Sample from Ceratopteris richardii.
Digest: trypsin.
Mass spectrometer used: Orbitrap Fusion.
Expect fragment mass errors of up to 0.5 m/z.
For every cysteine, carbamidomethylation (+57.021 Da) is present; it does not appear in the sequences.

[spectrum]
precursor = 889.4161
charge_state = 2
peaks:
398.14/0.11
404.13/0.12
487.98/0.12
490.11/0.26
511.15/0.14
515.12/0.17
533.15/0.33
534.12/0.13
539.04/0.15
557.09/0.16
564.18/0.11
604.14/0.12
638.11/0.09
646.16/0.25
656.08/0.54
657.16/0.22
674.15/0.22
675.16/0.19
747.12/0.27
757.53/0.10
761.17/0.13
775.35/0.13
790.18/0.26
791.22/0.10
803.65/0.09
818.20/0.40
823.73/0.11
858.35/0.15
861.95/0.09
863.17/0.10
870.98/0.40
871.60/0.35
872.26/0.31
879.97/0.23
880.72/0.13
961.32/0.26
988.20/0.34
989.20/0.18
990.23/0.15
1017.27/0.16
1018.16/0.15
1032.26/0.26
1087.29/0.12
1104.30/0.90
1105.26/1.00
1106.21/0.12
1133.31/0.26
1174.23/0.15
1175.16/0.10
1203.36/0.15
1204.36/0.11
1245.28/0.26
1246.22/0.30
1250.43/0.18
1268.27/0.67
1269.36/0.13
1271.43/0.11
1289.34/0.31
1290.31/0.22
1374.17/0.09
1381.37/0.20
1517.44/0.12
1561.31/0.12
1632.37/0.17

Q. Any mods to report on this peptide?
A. Reportable modification: yes; acetylation on the N-terminus.

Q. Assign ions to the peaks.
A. y3 at 404.13; y4 at 533.15; y5 at 604.14; y7 at 790.18; y9 at 1017.27; y10 at 1104.30; y11 at 1203.36; y15²⁺ at 775.35; b5 at 487.98; b7 at 674.15; b8 at 761.17; b10 at 988.20; b12 at 1174.23; b13 at 1245.28; y4-H2O at 515.12; y10-NH3 at 1087.29; b6-H2O at 557.09; b7-H2O at 656.08; a7 or y12²⁺ at 646.16; y4 isotope at 534.12; b7-H2O isotope at 657.16; y7 isotope at 791.22; b10 isotope at 989.20; b12 isotope at 1175.16; y11 isotope at 1204.36

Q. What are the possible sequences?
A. [Acetyl]-ADTGTSVSNLDAAEWAK
Match probability: 0.99

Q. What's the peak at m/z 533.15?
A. The peak at m/z 533.15 belongs to y4, i.e. the last 4 residues (EWAK), charge 1+.